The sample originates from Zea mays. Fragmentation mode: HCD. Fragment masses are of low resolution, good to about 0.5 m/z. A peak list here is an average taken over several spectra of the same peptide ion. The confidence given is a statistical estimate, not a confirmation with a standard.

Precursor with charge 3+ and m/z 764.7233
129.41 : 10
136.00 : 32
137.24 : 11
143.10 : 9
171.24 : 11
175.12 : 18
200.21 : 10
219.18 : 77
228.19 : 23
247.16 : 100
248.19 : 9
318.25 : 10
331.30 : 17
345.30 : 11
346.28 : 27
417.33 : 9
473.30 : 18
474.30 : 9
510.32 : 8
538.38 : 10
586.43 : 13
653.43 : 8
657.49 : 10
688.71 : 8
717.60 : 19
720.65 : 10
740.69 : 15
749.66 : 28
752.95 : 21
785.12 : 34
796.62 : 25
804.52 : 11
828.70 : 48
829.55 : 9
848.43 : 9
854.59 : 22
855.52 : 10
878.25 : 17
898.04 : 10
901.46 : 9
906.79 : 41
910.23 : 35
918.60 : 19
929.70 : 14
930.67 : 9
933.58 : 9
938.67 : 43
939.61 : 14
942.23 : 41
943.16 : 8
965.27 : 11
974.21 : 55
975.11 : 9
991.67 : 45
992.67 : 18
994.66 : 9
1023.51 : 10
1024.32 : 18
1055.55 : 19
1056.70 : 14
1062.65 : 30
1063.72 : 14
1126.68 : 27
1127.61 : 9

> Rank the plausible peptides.
1. VFVAGYSAGSNIAHNM[+15.9949]AIAAGVR (confidence 99%)

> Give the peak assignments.
136.00 (Imm-Y), 175.12 (y1), 219.18 (a2), 247.16 (b2), 318.25 (a3), 331.30 (y3), 346.28 (b3), 417.33 (b4), 473.30 (y5), 586.43 (y6), 657.49 (y7), 749.66 (y15²⁺), 785.12 (y16²⁺), 804.52 (y8), 828.70 (y17²⁺), 910.23 (y18²⁺), 918.60 (y9), 938.67 (y19²⁺), 974.21 (y20²⁺), 1023.51 (y21²⁺), 1055.55 (y10), 1056.70 (y10 iso1), 1126.68 (y11), 1127.61 (y11 iso1)